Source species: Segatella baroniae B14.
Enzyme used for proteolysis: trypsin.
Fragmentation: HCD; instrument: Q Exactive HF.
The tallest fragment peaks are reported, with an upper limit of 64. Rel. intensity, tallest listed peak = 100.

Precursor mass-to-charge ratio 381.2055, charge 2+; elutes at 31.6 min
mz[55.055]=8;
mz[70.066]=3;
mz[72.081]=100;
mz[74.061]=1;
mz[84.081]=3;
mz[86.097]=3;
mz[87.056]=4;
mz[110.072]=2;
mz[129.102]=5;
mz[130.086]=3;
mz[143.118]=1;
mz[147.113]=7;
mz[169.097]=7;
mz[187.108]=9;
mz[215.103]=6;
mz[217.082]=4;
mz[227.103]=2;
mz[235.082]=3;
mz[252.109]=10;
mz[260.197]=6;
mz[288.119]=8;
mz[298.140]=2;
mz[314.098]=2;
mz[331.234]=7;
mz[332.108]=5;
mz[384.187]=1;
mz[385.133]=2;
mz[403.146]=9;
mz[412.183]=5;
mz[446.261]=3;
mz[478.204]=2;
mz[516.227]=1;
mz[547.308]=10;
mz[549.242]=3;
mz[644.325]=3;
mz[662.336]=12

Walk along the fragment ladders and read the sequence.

At charge 2+, a precursor m/z of 381.2055 gives a neutral mass of 760.396 Da.

y series, read from the C-terminus, beginning at water plus a proton (19.018):
y1 147.113: +128.095 = K
y2 260.197: +113.084 = L/I
y3 331.234: +71.037 = A
y4 446.261: +115.027 = D
y5 547.308: +101.047 = T
y6 662.336: +115.028 = D
From the final y ion to the full peptide (MH+): 99.07 = V

Match: VDTDALK, calculated mass 760.397 Da. Caveat: nothing in these steps tells L from I.

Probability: 0.99
Peak annotations: y1+ +K (147.113), y2+ +L (260.197), y3+ +A (331.234), y4+ +D (446.261), y5+ +T (547.308), y6+ +D (662.336), b2+ +VD (215.103), y1-H2O+ (129.102), y1-NH3+ (130.086), y6-H2O+ (644.325), b3-H2O+ (298.140), a2+ (187.108), DT internal (217.082), TDA internal (288.119), DTD-H2O internal (314.098), DTD internal (332.108), DTDA internal (403.146), imm(V) (72.081), imm(T) (74.061), imm(K-NH3) (84.081), imm(L/I) (86.097)